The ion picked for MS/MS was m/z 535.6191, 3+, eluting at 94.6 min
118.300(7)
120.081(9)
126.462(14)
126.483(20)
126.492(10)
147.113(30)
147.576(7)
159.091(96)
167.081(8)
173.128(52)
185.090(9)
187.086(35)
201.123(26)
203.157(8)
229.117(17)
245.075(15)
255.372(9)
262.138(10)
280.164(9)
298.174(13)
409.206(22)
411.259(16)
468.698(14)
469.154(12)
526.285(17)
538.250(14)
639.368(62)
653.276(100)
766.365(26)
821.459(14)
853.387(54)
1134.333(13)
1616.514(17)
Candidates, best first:
1. IPSILDISLDEFDK 99%
Modifications: none
Chemical formula: C73H117N15O25
Intensity explained: 65%
Bonds covered: 10 of 13
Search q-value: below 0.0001
Organism: Sordaria macrospora
Measured neutral mass: 1603.835 Da
Residues the ladder does not order: I1-S3, L5-D6
Assignments: 147.113 (y1), 262.138 (y2), 409.206 (y3), 538.250 (y4), 653.276 (y5), 766.365 (y6), 853.387 (y7), 298.174 (b3), 411.259 (b4), 639.368 (b6), 280.164 (b3-H2O), 167.081 (PS-H2O internal), 173.128 (SI-CO internal), 185.090 (PS internal), 201.123 (SI internal), 229.117 (LD internal), 245.075 (DE internal), 526.285 (PSILD internal), 120.081 (Imm-F)

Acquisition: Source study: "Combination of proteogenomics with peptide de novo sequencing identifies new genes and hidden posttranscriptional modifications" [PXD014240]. The analysed material came from Sordaria macrospora. Sample details: strain: R19027 (wild type); genotype: wild type; genome: PRJNA391581; material: mycelium; time: 7 days; medium: BMM liquid medium; method: trypsin digestion, pH 8. Digest: trypsin.